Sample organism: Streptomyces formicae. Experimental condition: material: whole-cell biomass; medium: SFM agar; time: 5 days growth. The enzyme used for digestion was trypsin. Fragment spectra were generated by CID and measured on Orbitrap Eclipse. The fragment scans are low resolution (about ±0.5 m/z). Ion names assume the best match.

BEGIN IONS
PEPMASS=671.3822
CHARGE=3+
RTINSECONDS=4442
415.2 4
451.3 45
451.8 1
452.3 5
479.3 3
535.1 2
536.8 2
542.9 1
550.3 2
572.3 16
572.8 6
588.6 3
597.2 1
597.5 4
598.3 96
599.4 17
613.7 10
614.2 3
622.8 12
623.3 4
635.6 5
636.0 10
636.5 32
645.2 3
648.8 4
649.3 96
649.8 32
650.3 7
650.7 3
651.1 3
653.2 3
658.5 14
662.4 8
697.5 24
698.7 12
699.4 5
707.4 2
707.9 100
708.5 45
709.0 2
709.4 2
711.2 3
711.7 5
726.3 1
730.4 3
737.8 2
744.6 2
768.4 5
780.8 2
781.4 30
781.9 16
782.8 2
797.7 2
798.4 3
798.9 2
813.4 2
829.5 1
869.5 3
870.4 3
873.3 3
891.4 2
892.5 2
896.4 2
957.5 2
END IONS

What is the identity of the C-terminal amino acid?
Lysine, K.

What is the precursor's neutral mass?
Multiplying (m/z − 1.00728) by 3 gives a neutral mass of 2011.125 Da.

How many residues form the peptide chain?
14 amino acid residues.

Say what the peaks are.
ion	m/z
y_1	451.3
y_2	598.3
y_3	697.5
y_4	768.4
y_5	869.5
b_5	730.4
b_9^2	572.3
b_10^2	622.8
b_11^2	658.5
b_12^2	707.9
b_13^2	781.4
b_10-H2O^2	613.7
b_11-H2O^2	649.3
y_2 13C	599.4

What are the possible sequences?
(+304.21)-ADAPAVDQATAVFK(+304.21)
Chance of being right: 99%

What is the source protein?
serine-type D-Ala-D-Ala carboxypeptidase (KY5_3489c, A0A291QAI1), residues 423 to 436.